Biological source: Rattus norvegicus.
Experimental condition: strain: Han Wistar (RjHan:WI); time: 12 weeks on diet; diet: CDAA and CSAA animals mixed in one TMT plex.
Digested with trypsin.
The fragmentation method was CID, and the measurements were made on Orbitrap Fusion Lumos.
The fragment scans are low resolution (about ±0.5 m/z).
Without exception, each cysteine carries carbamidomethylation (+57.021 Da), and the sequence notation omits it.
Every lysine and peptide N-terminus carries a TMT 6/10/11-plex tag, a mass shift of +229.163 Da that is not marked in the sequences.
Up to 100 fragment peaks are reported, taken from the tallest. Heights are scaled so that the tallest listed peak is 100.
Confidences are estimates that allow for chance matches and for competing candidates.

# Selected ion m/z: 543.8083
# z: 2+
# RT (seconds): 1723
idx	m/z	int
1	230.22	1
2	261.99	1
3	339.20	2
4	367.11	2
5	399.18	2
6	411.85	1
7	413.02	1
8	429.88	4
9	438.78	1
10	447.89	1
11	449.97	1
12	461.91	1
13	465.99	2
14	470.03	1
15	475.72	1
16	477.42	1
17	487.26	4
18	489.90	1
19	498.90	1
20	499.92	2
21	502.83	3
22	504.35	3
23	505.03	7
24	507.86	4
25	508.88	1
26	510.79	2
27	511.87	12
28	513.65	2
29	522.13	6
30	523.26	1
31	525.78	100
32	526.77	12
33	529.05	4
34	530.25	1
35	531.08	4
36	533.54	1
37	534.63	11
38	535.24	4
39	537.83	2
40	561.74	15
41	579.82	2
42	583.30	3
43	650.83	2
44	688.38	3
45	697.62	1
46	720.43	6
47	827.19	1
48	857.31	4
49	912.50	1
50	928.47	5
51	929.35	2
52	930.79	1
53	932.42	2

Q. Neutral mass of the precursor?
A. Multiplying (m/z − 1.00728) by 2 gives a neutral mass of 1085.602 Da.

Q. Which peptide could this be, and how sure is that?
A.
  HHALHSR 99%

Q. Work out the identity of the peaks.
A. 534.63: precursor-H2O++, 720.43: y_6, 487.26: b_2-NH3, 504.35: b_2, 688.38: b_4, 583.30: y_5, 399.18: y_3

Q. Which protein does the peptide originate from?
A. Eukaryotic translation initiation factor 3 subunit C (Eif3c, B5DFC8), residues 573 to 579 (other genes whose proteins hold it: 1).